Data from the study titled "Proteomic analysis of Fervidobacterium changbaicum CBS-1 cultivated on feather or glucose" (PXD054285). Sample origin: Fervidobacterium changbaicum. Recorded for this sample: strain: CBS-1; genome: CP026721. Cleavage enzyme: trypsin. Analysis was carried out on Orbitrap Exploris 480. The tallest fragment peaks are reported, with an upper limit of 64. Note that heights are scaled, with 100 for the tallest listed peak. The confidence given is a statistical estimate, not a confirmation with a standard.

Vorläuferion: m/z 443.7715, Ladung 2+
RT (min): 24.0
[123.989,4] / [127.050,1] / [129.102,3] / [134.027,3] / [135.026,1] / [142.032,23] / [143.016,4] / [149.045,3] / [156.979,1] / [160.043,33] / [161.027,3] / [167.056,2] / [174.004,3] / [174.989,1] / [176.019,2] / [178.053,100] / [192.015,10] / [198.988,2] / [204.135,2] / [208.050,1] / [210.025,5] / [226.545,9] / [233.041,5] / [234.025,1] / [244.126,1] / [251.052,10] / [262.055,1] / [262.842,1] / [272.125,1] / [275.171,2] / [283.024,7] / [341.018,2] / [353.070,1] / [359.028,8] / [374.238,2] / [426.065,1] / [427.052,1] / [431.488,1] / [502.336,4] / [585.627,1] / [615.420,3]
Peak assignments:
m/z 204.135: y2 +GK
m/z 275.171: y3 +A
m/z 374.238: y4 +V
m/z 502.336: y5 +K
m/z 615.420: y6 +I
m/z 272.125: b3 +GDV
m/z 129.102: y1-H2O
m/z 244.126: a3
Sequences that fit:
  GDVIKVAGK 85%
  none of these 15%
Modified residues: none
Calculated mass: 885.5284 Da
Precursor mass error: +0.1 ppm
Share of listed intensity explained: 7%
Protein match: Nucleotide-binding protein (CBS1_07560, A0ABX5QSW8)
Protein positions: 77-85
Organism: Fervidobacterium changbaicum
Observed mass: 885.528 Da